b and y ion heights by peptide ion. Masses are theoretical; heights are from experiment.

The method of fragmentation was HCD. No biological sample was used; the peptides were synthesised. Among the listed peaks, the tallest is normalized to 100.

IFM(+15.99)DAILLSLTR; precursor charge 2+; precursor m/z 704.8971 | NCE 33
175.119   35 y1
261.160   29 b2
276.167   7 y2
389.251   10 y3
408.195   14 b3
476.283   42 y4
523.222   7 b4
589.367   50 y5
594.259   17 b5
702.451   100 y6
707.343   8 b6
815.535   83 y7
886.572   40 y8
1001.599   86 y9
1148.634   38 y10
1295.703   9 y11

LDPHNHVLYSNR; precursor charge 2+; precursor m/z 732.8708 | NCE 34
175.119   7 y1
229.118   2 b2
289.162   2 y2
326.171   1 b3
376.194   7 y3
444.738   2 y7^2
463.230   4 b4
501.759   8 y8^2
539.257   14 y4
570.289   31 y9^2
577.273   3 b5
588.793   1 b10^2
618.815   100 y10^2
652.341   31 y5
676.329   2 y11^2
714.332   3 b6
751.410   26 y6
813.400   2 b7
888.469   44 y7
926.484   1 b8
1002.512   62 y8
1089.548   1 b9
1139.570   10 y9
1236.623   4 y10
1290.623   1 b11
1351.650   1 y11

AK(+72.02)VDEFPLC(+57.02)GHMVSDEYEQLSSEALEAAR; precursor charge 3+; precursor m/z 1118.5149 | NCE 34
175.119   21 y1
246.156   6 y2
272.160   100 b2
317.193   17 y3
371.229   20 b3
446.236   12 y4
486.256   6 b4
559.320   12 y5
566.771   2 b9^2
615.298   8 b5
630.357   23 y6
759.400   14 y7
846.432   28 y8
933.464   86 y9
1025.948   7 b17^2
1046.548   34 y10
1082.994   3 y19^2
1174.606   27 y11
1303.649   22 y12
1454.654   4 b25^2
1457.655   7 b12
1466.712   13 y13
1595.755   11 y14
1710.782   6 y15
1797.814   18 y16
1896.882   8 y17

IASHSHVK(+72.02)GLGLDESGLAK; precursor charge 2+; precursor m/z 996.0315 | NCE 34
147.113   48 y1
218.150   74 y2
331.234   21 y3
388.255   43 y4
409.219   17 b4
475.287   55 y5
496.251   47 b5
580.315   37 b11^2
604.330   52 y6
633.310   52 b6
636.857   22 b12^2
694.370   29 b13^2
719.357   33 y7
732.379   82 b7
748.409   15 y14^2
860.455   19 y16^2
889.463   39 y9
932.495   100 b8
989.516   38 b9
1059.568   48 y11
1102.600   48 b10
1159.622   19 b11
1259.684   55 y12
1358.753   29 y13
1387.733   24 b13
1495.812   42 y14

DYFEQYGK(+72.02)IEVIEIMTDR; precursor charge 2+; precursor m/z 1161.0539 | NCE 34
175.119   45 y1
279.098   62 b2
290.146   7 y2
391.194   19 y3
426.166   29 b3
522.234   43 y4
555.209   20 b4
635.318   35 y5
683.267   8 b5
764.361   40 y6
846.330   10 b6
877.445   42 y7
903.352   4 b7
976.513   38 y8
1103.468   5 b8
1105.556   83 y9
1216.552   2 b9
1218.640   77 y10
1418.756   23 y11
1475.777   100 y12
1638.841   52 y13
1766.899   10 y14
1895.942   5 y15

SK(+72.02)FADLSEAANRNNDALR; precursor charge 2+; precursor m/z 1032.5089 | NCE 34
175.119   53 y1
288.155   52 b2
288.203   6 y2
359.240   85 y3
435.224   21 b3
557.789   16 y10^2
588.310   6 y5
621.288   4 b5
622.311   5 y11^2
665.827   4 y12^2
702.353   6 y6
722.369   100 y13^2
779.882   6 y14^2
1114.571   5 y10
1705.778   35 b15

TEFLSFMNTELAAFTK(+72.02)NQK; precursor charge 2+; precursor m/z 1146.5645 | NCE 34
147.113   3 y1
231.098   100 b2
275.171   5 y2
378.166   62 b3
389.214   35 y3
491.250   6 b4
578.282   5 b5
589.330   32 y4
690.378   47 y5
725.350   3 b6
837.446   37 y6
856.391   2 b7
908.484   46 y7
970.434   2 b8
979.521   39 y8
1071.482   1 b9
1092.605   21 y9
1221.647   14 y10
1322.695   17 y11
1436.738   19 y12
1567.778   15 y13
1714.847   5 y14
1801.879   8 y15
1914.963   1 y16

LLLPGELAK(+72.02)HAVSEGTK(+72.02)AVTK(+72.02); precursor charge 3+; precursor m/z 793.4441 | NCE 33
110.071   10 y1^2
219.134   50 y1
227.175   59 b2
320.182   100 y2
340.259   5 b3
396.229   2 y6^2
419.250   6 y3
878.478   3 y15^2
1144.672   2 b10
1215.710   5 b11
1314.778   6 b12
1530.853   3 b14
1688.922   3 b16